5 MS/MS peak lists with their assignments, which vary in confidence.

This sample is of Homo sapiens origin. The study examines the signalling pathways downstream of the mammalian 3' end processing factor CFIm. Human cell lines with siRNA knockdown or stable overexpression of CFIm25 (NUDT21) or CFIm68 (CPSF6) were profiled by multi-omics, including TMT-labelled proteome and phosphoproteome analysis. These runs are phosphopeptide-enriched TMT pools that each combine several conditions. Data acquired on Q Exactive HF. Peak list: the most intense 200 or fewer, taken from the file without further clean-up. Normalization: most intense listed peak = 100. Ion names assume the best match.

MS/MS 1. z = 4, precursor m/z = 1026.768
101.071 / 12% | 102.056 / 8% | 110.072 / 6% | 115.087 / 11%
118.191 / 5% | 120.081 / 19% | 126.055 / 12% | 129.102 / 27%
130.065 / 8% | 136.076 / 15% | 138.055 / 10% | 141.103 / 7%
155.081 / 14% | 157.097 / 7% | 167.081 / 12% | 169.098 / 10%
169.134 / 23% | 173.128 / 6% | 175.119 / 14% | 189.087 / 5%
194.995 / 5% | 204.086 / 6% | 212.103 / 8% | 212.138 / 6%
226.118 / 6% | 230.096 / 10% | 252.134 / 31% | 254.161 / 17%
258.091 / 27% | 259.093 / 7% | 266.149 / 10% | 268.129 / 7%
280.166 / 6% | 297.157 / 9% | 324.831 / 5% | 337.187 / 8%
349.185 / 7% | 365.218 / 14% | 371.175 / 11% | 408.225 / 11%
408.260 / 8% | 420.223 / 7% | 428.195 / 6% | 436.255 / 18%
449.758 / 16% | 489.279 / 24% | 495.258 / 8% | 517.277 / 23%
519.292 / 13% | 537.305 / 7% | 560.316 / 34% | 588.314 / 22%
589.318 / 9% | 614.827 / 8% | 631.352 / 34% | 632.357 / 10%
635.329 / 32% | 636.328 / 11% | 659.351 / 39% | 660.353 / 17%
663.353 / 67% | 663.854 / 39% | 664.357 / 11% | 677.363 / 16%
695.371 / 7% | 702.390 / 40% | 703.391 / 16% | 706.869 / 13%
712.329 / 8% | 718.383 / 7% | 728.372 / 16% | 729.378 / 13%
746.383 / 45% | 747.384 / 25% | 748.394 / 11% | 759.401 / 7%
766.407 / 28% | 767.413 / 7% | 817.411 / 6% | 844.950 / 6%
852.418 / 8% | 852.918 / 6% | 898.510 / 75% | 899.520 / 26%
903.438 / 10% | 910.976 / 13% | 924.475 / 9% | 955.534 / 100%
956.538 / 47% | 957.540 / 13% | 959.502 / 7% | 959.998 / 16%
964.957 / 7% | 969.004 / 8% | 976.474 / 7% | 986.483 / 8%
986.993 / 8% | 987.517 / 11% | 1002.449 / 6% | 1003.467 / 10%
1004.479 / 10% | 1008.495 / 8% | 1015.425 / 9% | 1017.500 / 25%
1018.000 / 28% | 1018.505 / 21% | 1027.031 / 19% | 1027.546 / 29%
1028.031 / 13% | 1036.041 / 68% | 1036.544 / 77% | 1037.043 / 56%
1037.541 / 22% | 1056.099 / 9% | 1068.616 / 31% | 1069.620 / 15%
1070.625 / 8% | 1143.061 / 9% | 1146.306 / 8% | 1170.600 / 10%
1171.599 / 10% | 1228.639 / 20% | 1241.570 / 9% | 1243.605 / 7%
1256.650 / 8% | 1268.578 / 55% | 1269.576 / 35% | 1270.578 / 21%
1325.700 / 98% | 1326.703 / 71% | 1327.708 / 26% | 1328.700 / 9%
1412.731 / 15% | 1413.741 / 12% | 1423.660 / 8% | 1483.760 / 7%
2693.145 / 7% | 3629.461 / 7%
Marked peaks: nothing assigned
Suggested sequence: unassigned

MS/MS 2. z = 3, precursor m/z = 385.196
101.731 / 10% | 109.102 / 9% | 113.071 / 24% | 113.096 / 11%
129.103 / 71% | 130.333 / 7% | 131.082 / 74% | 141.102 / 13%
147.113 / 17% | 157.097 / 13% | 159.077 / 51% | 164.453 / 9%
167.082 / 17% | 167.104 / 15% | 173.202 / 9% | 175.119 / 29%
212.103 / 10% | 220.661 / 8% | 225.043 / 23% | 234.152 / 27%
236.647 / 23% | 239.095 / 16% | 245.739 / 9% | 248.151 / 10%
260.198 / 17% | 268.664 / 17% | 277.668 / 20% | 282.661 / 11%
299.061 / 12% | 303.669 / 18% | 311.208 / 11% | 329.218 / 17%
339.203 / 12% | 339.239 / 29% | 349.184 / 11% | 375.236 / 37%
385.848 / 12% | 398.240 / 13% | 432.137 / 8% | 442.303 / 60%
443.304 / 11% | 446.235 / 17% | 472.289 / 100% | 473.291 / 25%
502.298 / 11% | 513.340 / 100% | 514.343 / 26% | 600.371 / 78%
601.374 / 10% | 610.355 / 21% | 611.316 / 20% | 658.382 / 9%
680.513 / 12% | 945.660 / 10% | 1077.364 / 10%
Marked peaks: nothing assigned
Suggested sequence: none found

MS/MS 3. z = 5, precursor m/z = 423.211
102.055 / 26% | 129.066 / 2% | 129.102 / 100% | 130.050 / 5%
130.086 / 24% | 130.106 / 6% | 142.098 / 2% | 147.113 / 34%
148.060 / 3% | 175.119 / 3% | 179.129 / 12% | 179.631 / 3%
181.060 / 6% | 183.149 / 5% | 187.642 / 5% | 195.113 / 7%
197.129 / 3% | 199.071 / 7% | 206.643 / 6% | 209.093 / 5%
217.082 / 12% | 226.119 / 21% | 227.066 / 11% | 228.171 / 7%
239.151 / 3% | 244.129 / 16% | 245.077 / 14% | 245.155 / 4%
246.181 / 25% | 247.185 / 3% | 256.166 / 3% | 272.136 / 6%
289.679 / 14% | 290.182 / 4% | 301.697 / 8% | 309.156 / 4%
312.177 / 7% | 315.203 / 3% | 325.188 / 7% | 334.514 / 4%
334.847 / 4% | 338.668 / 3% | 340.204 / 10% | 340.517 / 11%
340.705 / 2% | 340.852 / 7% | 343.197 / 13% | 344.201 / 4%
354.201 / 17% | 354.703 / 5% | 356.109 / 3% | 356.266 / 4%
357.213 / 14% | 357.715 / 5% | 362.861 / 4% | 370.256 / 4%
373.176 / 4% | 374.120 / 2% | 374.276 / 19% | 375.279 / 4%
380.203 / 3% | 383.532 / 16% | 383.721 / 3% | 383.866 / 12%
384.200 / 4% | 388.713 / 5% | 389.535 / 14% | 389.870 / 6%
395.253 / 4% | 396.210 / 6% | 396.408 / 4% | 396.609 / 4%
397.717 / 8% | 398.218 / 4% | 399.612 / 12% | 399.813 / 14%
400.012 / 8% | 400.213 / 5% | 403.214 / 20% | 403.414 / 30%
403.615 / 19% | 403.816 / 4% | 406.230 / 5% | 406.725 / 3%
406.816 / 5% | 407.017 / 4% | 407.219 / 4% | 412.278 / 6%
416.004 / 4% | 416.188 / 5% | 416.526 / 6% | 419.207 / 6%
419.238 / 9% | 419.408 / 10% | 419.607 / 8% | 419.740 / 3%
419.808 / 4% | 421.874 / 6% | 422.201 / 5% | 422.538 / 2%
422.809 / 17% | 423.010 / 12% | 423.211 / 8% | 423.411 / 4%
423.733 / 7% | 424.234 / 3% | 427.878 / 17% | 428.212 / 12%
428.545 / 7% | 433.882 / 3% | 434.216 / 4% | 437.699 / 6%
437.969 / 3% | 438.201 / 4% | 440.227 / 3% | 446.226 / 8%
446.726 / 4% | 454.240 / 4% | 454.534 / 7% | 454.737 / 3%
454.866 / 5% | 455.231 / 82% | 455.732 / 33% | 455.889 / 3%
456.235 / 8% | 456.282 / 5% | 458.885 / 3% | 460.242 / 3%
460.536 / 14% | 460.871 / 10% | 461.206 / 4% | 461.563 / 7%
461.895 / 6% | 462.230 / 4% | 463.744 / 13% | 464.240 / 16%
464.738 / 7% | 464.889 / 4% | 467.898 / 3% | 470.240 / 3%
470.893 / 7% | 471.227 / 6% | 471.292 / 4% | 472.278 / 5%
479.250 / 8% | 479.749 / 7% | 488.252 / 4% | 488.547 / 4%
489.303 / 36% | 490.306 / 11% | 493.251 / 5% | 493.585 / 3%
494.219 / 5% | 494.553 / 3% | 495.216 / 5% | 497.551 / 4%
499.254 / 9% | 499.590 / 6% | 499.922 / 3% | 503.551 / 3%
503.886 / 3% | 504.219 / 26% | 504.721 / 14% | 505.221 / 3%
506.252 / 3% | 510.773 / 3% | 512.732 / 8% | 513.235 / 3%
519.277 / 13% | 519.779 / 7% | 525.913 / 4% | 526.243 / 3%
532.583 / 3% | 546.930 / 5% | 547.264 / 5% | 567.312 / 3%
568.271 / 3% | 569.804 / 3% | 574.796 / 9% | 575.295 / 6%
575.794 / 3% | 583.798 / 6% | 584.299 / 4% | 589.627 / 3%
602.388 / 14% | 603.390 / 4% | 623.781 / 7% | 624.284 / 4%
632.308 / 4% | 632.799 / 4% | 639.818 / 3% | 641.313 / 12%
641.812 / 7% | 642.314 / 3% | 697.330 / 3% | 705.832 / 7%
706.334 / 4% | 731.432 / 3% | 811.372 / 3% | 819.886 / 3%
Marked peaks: nothing assigned
Suggested sequence: none found

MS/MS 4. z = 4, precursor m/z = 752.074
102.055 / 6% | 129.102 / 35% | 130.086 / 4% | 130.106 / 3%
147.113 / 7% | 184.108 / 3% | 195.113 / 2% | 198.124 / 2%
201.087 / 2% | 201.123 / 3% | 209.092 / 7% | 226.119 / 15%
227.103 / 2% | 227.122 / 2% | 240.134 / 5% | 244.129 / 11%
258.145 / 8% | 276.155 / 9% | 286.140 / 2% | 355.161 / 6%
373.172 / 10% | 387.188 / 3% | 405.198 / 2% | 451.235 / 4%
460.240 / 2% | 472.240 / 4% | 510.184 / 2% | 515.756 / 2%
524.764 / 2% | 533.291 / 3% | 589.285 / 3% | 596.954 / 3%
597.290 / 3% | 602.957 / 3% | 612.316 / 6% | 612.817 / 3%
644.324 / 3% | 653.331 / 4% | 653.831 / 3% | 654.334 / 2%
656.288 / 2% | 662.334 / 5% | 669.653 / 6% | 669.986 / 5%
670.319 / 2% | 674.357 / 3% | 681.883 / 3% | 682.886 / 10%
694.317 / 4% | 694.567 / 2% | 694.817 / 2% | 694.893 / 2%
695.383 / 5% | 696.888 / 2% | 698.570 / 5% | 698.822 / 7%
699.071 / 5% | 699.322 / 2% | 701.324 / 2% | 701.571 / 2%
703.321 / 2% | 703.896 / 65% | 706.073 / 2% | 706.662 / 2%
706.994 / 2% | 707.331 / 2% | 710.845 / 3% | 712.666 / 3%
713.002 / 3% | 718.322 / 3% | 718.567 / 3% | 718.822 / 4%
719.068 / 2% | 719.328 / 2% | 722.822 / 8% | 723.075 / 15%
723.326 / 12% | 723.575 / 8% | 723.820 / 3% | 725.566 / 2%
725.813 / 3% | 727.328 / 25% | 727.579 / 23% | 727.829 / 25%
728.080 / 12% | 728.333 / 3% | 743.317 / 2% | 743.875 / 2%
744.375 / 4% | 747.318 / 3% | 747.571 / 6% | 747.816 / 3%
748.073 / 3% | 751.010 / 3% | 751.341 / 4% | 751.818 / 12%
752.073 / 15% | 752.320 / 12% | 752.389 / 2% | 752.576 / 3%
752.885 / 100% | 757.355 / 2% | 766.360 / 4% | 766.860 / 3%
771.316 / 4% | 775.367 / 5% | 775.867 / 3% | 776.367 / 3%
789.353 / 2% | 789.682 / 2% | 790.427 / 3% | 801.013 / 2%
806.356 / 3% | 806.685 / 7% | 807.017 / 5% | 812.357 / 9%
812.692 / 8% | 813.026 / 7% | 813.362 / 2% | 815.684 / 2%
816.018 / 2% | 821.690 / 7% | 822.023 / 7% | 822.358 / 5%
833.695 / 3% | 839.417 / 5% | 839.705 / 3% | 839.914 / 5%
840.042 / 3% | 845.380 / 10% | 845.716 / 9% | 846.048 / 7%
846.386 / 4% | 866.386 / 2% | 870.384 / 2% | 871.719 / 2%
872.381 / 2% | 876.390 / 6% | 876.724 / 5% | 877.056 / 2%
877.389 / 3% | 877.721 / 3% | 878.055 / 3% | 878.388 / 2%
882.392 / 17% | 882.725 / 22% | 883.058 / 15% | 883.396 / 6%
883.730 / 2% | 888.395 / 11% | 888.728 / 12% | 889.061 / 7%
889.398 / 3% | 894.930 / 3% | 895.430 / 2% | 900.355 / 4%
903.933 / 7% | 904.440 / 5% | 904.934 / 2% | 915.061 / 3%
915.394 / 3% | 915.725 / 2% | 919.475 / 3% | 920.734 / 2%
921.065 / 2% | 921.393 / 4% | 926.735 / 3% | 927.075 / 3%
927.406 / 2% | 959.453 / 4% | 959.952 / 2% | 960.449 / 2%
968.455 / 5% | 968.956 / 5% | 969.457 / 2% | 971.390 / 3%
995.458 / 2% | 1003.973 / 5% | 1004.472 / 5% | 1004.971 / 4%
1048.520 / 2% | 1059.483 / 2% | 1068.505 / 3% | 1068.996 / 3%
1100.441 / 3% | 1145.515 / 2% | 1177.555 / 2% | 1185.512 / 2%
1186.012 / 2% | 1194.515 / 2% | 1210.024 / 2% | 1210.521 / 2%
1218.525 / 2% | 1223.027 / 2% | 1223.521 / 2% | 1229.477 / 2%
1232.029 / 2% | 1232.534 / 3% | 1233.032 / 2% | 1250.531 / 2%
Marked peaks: nothing assigned
Suggested sequence: not identified

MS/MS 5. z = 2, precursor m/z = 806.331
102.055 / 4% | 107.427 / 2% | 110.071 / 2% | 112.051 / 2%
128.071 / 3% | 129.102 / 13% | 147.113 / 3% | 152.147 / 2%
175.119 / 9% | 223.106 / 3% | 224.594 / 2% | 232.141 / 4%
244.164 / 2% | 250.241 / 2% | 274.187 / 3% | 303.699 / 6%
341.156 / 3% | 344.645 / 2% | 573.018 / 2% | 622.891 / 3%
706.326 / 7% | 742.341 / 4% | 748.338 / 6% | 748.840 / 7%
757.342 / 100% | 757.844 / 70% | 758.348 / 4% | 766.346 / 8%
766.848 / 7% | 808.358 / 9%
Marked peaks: nothing assigned
Suggested sequence: not identified